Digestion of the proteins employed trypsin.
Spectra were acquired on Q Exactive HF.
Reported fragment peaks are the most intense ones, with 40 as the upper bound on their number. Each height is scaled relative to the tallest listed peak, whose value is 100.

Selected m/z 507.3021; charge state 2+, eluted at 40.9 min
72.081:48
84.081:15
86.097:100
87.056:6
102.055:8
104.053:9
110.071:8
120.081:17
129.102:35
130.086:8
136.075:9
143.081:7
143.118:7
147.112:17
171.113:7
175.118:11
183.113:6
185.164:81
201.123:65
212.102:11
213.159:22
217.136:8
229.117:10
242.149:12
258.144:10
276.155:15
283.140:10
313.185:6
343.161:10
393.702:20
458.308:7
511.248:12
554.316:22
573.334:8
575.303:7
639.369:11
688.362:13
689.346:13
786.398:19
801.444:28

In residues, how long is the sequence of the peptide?
Number of residues: 9.

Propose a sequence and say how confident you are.
VILDNLQAK (confidence 0.99)

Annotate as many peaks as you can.
72.081 [imm V]; 84.081 [imm K-NH3]; 86.097 [imm L/I]; 87.056 [imm N]; 129.102 [y1-H2O]; 130.086 [y1-NH3]; 147.112 [y1]; 185.164 [a2]; 201.123 [y2-NH3]; 213.159 [b2]; 229.117 [int(LD)]; 242.149 [int(LQ)]; 313.185 [int(LQA)]; 343.161 [int(LDN)]; 573.334 [y5]; 688.362 [y6]; 801.444 [y7]

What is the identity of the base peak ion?
m/z 86.097 = imm L/I; the immonium ion of leucine or isoleucine.

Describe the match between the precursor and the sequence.
Error -2.0 ppm vs. calculated m/z 507.3031.